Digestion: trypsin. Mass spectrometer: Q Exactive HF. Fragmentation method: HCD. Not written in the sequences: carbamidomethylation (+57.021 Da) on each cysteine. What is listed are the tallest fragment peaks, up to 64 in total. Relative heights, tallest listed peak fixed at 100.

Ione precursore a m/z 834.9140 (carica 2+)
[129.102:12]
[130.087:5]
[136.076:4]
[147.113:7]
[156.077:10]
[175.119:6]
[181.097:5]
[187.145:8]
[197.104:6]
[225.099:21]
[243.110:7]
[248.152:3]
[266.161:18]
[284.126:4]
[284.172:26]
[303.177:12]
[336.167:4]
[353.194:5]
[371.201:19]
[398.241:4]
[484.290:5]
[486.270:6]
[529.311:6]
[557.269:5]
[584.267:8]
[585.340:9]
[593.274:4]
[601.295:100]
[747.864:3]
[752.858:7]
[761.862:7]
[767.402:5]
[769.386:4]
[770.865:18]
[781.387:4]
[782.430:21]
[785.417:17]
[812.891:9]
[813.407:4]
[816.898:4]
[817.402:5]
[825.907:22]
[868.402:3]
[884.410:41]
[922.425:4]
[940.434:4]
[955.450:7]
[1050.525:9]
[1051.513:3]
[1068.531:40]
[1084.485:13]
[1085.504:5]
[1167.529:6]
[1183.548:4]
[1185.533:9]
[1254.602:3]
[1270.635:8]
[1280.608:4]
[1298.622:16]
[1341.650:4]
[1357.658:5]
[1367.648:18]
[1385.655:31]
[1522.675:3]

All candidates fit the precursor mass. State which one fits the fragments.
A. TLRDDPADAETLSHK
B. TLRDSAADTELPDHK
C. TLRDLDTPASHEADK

A, namely TLRDDPADAETLSHK. Matched b and y ion counts: 19 for A, 7 for B and 5 for C.

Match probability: 99%
Explained peaks: y1-H2O = 129.102, y1-NH3 = 130.087, y1 = 147.113, a2 = 187.145, internal SH-CO = 197.104, internal SH = 225.099, y2-H2O = 266.161, internal DPA = 284.126, y2 = 284.172, y3-H2O = 353.194, y3 = 371.201, y4 = 484.290, b4 = 486.270, b5-NH3 = 584.267, y5 = 585.340, b11 2+ = 593.274, b5 = 601.295, b14-H2O 2+ = 752.858, b14 2+ = 761.862, y7-H2O = 767.402, b7 = 769.386, y7 = 785.417, precursor-H2O 2+ = 825.907, b8 = 884.410, b9 = 955.450, y10-H2O = 1050.525, y10-NH3 = 1051.513, y10 = 1068.531, b10 = 1084.485, b11-H2O = 1167.529, y11 = 1183.548, b11 = 1185.533, a12 = 1270.635, b12-H2O = 1280.608, b12 = 1298.622, a13 = 1357.658, b13-H2O = 1367.648, b13 = 1385.655